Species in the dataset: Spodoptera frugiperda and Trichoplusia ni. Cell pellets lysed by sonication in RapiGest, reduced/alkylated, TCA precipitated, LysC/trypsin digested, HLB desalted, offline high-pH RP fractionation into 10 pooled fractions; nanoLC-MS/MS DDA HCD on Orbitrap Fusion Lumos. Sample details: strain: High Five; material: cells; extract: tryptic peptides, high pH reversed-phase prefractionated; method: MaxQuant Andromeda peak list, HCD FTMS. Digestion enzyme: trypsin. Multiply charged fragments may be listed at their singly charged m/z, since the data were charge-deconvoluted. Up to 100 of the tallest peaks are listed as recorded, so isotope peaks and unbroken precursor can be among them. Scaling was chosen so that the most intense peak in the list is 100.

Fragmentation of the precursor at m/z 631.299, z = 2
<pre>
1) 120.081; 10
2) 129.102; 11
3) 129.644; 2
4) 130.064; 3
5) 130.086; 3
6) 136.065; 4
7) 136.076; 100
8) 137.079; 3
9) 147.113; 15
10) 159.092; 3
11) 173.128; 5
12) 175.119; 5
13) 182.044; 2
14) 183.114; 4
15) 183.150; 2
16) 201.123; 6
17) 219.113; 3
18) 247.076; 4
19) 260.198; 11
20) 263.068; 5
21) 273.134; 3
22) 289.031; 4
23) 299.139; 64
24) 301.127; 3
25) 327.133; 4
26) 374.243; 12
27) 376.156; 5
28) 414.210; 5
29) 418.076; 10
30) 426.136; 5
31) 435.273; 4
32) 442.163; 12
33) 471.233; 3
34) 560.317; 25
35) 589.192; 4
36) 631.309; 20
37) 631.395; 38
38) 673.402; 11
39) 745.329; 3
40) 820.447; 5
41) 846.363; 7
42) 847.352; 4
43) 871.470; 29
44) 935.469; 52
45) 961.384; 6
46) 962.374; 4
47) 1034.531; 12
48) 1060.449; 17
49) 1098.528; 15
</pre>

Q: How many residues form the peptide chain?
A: A total of 9 residues.

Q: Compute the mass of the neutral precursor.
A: Evaluating 2 × (m/z − 1.00728) gives 1260.583 Da.

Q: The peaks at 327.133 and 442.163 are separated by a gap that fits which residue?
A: The two peaks differ by 115.030; this matches aspartate (D), residue mass 115.027.

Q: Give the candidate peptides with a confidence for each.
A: YYDM(+15.99)IWNIK, 99%

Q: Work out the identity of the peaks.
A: 147.113 is y1; 260.198 is y2; 374.243 is y3; 560.317 is y4; 673.402 is y5; 820.447 is y6; 935.469 is y7; 1098.528 is y8; 327.133 is b2; 442.163 is b3; 589.192 is b4; 129.102 is y1-H2O; 130.086 is y1-NH3; 871.470 is y7-CH4SO; 1034.531 is y8-CH4SO; 299.139 is a2; 263.068 is internal-DM(+15.99); 376.156 is internal-DM(+15.99)I; 426.136 is internal-YDM(+15.99); 136.076 is immonium Y; 159.092 is immonium W; 137.079 is immonium Y+i